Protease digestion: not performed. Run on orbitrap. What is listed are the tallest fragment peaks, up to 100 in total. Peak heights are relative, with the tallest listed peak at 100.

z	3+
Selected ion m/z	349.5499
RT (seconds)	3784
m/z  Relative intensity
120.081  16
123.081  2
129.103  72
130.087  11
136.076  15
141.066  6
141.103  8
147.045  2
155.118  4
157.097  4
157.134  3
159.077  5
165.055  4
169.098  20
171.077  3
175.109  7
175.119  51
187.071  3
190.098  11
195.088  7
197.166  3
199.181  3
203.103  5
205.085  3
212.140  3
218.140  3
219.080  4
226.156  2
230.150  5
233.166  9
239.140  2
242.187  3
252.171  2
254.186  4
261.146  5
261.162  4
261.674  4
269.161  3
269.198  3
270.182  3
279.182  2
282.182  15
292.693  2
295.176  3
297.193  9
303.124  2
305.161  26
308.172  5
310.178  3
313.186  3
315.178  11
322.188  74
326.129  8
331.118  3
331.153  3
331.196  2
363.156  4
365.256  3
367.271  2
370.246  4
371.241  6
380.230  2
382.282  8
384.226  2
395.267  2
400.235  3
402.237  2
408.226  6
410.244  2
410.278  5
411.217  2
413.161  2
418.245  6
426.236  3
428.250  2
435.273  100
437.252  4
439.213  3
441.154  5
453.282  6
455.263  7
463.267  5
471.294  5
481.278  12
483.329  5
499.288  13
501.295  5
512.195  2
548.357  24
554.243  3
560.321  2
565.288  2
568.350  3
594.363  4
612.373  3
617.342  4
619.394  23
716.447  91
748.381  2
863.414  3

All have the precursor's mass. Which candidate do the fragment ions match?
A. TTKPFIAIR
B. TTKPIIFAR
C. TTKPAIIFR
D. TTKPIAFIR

TTKPAIIFR, candidate C.

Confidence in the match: confident
Fragment ions:
120.08 → imm(F)
141.10 → PA-CO internal
157.10 → b3-H2O^2
169.10 → PA internal
175.11 → a2
175.12 → y1
203.10 → b2
212.14 → TK-H2O internal
218.14 → y3^2
226.16 → KP internal
230.15 → TK internal
233.17 → IF-CO internal
261.16 → IF internal
282.18 → PAI internal
297.19 → KPA internal
305.16 → y2-NH3
313.19 → b3-H2O
322.19 → y2
331.20 → b3
395.27 → PAII internal
410.24 → b4-H2O
410.28 → KPAI internal
418.25 → y3-NH3
428.25 → b4
435.27 → y3
471.29 → a5
481.28 → b5-H2O
499.29 → b5
548.36 → y4
594.36 → b6-H2O
612.37 → b6
619.39 → y5
716.45 → y6